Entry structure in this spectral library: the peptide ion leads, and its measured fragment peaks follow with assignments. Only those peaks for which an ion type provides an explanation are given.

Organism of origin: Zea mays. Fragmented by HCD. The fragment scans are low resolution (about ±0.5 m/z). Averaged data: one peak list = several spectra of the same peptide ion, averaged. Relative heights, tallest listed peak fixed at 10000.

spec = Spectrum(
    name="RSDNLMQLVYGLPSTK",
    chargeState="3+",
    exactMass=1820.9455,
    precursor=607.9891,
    peaks=[
    (1105.78, 473, "y10"),
    (1058.70, 868, "b9 M+1"),
    (1057.63, 2166, "b9"),
    (978.64, 700, "y9 M+1"),
    (977.66, 1666, "y9"),
    (959.53, 2137, "b8 M+1"),
    (958.54, 5381, "b8"),
    (865.62, 1244, "y8 M+1"),
    (864.59, 3279, "y8"),
    (846.51, 3960, "b7 M+1"),
    (845.44, 10000, "b7"),
    (828.49, 703, "b7-NH3"),
    (817.52, 1294, "a7"),
    (766.50, 3818, "y7 M+1"),
    (765.51, 9946, "y7"),
    (718.53, 1851, "b6 M+1"),
    (717.44, 5103, "b6"),
    (689.44, 1113, "a6"),
    (639.47, 1337, "b11(2+)"),
    (603.50, 1266, "y6 M+1"),
    (602.41, 4873, "y6"),
    (587.35, 2852, "b5 M+1"),
    (586.39, 8882, "b5"),
    (558.35, 1727, "a5"),
    (545.45, 1276, "y5"),
    (479.73, 980, "b8(2+)"),
    (474.33, 809, "b4 M+1"),
    (473.26, 2747, "b4"),
    (433.29, 1807, "y4 M+1"),
    (432.33, 9980, "y4"),
    (423.39, 1416, "b7(2+)"),
    (414.42, 1592, "y4-H2O or b7-H2O(2+)"),
    (359.30, 2871, "b3"),
    (341.27, 510, "b3-H2O"),
    (335.24, 1110, "y3"),
    (248.19, 1389, "y2"),
    (230.25, 720, "y2-H2O"),
    (147.09, 1180, "y1")
]
)
Certainty: secure, 99%

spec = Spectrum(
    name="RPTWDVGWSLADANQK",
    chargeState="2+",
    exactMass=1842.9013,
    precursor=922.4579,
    peaks=[
    (1569.92, 2149, "b14"),
    (1456.82, 2665, "b13 M+1"),
    (1455.82, 3335, "b13"),
    (1385.76, 6267, "b12 M+1"),
    (1384.74, 9053, "b12"),
    (1367.79, 1902, "b12-NH3"),
    (1270.72, 3042, "b11 M+1"),
    (1269.73, 3333, "b11"),
    (1199.68, 2411, "b10 M+1"),
    (1198.73, 3489, "b10"),
    (1188.68, 2091, "y11"),
    (1086.62, 2119, "b9 M+1"),
    (1085.64, 3493, "b9"),
    (998.61, 5477, "b8"),
    (970.55, 2172, "a8"),
    (913.83, 10000, "p-H2O(2+)"),
    (812.53, 2125, "b7"),
    (755.46, 4130, "b6"),
    (657.36, 3695, "b5 M+1"),
    (656.38, 8049, "b5"),
    (646.39, 2347, "y6"),
    (575.42, 3353, "y5"),
    (461.49, 2182, "y4 M+1"),
    (460.36, 7768, "y4"),
    (443.33, 2023, "y4-NH3"),
    (389.24, 2937, "y3"),
    (355.16, 3639, "b3"),
    (337.29, 2021, "b3-H2O"),
    (275.19, 2286, "y2"),
    (159.08, 4316, "W immonium"),
    (147.13, 3772, "y1"),
    (129.32, 8049, "a1 or y1-H2O")
]
)
Certainty: secure, 99%

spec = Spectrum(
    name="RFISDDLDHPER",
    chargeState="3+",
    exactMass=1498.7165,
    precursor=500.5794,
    peaks=[
    (963.59, 1808, "b8 M+1"),
    (962.50, 6278, "b8"),
    (735.46, 2306, "b6 M+1"),
    (734.44, 10000, "b6"),
    (619.47, 3022, "b5"),
    (602.39, 2259, "b5-NH3"),
    (539.37, 981, "y4 M+1"),
    (538.32, 5046, "y4"),
    (441.37, 1136, "y7(2+)"),
    (402.19, 1942, "y3 M+1"),
    (401.28, 9875, "y3"),
    (384.19, 1185, "y3-NH3 or y6(2+)"),
    (304.24, 1923, "y2 or b2"),
    (269.69, 4011, "y4(2+)"),
    (209.15, 1204, "b3(2+)"),
    (175.15, 6120, "y1"),
    (157.12, 2832, "y1-H2O")
]
)
Certainty: secure, 99%